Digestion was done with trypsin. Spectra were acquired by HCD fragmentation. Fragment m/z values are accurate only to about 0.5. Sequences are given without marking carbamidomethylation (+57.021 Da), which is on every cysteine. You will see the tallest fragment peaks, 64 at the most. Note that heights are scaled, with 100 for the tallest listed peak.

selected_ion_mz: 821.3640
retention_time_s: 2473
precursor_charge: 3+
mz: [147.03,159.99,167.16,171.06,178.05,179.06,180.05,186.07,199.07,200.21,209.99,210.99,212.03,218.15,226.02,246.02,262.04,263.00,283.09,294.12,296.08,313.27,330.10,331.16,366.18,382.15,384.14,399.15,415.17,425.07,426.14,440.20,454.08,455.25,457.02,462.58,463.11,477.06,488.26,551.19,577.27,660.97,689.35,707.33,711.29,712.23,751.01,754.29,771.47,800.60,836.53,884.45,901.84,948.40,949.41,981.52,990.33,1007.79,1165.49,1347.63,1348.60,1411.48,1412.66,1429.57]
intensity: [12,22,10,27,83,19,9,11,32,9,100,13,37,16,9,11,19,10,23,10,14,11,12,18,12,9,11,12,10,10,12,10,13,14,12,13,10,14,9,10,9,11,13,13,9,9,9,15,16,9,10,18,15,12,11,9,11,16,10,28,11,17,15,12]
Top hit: TPNAVDGCHVSCSELM(+15.99)ENNIAK - 90%
Precursor mass error: +1.2 ppm; Stretches of unproven order: T1-P2, N3-A4, D6-V10, S11-E14, L15-N19
Fragment ions:
m/z 147.03: y1
m/z 171.06: a2
m/z 199.07: b2
m/z 218.15: y2
m/z 296.08: b3-NH3
m/z 313.27: b3 or y3-H2O
m/z 331.16: y3
m/z 366.18: b4-H2O
m/z 384.14: b4
m/z 455.25: a5
m/z 948.40: y8
m/z 990.33: y17(2+)
m/z 1411.48: y12
m/z 1412.66: y12 13C